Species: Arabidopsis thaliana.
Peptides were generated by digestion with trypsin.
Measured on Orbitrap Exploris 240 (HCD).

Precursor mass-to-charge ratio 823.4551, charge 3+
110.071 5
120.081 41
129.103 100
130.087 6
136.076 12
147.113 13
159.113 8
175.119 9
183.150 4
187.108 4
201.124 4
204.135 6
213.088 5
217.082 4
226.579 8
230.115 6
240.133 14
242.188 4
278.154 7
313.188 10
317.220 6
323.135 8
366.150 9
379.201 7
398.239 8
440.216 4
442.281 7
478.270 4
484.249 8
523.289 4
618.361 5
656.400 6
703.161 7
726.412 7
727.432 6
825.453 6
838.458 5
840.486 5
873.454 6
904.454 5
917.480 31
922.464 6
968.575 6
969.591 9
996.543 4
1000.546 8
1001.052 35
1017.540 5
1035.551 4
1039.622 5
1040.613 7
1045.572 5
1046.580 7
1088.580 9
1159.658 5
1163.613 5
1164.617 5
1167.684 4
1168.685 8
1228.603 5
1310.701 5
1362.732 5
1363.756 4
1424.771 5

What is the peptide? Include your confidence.
[Gln->pyro-Glu]-QTQKPDLAGLAGFLKPLNDVTMK [99%]

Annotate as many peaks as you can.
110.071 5 ?
120.081 41 immonium F
129.103 100 y1-H2O
130.087 6 y1-NH3
136.076 12 ?
147.113 13 y1
159.113 8 ?
175.119 9 ?
183.150 4 ?
187.108 4 ?
201.124 4 ?
204.135 6 ?
213.088 5 b2
217.082 4 ?
226.579 8 ?
230.115 6 ?
240.133 14 ?
242.188 4 ?
278.154 7 y2
313.188 10 AGLA internal
317.220 6 ?
323.135 8 b3-H2O
366.150 9 ?
379.201 7 y3
398.239 8 ?
440.216 4 PLND internal
442.281 7 ?
478.270 4 y4
484.249 8 ?
523.289 4 y9++
618.361 5 ?
656.400 6 ?
703.161 7 ?
726.412 7 ?
727.432 6 ?
825.453 6 ?
838.458 5 ?
840.486 5 ?
873.454 6 ?
904.454 5 b9-H2O
917.480 31 y8
922.464 6 b9
968.575 6 ?
969.591 9 ?
996.543 4 ?
1000.546 8 y19++
1001.052 35 ?
1017.540 5 b10-H2O
1035.551 4 b10
1039.622 5 ?
1040.613 7 ?
1045.572 5 y9
1046.580 7 ?
1088.580 9 b11-H2O
1159.658 5 ?
1163.613 5 b12
1164.617 5 b12 isotope
1167.684 4 ?
1168.685 8 ?
1228.603 5 ?
1310.701 5 ?
1362.732 5 y12
1363.756 4 ?
1424.771 5 ?

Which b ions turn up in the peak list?
b2, b9, b10 and b12.

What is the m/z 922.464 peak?
m/z 922.464 is labelled b9, which refers to the first 9 residues (QTQKPDLAG), charge 1+.

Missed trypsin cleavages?
The peptide contains none.